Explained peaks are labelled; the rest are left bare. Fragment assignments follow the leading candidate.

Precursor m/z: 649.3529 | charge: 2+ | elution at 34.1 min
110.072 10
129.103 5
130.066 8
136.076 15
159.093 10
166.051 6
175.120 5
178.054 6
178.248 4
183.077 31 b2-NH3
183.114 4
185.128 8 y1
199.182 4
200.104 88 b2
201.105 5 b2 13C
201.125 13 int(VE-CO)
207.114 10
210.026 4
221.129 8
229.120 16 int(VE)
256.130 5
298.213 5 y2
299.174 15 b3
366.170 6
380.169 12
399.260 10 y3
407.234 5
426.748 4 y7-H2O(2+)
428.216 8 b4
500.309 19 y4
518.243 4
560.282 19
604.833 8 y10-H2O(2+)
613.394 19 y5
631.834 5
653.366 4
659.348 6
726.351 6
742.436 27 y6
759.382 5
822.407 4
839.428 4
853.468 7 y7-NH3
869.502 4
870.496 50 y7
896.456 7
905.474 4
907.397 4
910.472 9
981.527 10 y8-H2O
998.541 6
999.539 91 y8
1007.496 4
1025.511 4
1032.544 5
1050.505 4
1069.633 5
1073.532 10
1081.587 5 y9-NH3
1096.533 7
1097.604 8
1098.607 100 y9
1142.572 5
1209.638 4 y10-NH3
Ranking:
#1 AQVEQELTTLR[Label:13C(6)15N(4)] 99%
Modifications: a heavy SILAC label on R11
Mass error: -0.0 ppm
Share of listed intensity explained: 67%
Source protein: Plectin (PLEC, Q15149)
Protein's organism: Homo sapiens
Neutral mass: 1296.691 Da
Residues the ladder does not order: A1-Q2

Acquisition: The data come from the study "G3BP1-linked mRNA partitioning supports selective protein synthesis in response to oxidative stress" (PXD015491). Material from Homo sapiens was analysed. Experimental condition: strain: PC-3; material: cells; extract: streptavidin pull-down of APEX-biotinylated proteins; silac mix: light empty-vector APEX control and heavy APEX-G3BP1. The sample was digested using trypsin. For these measurements the instrument was Orbitrap Fusion Lumos and fragmentation was done by HCD.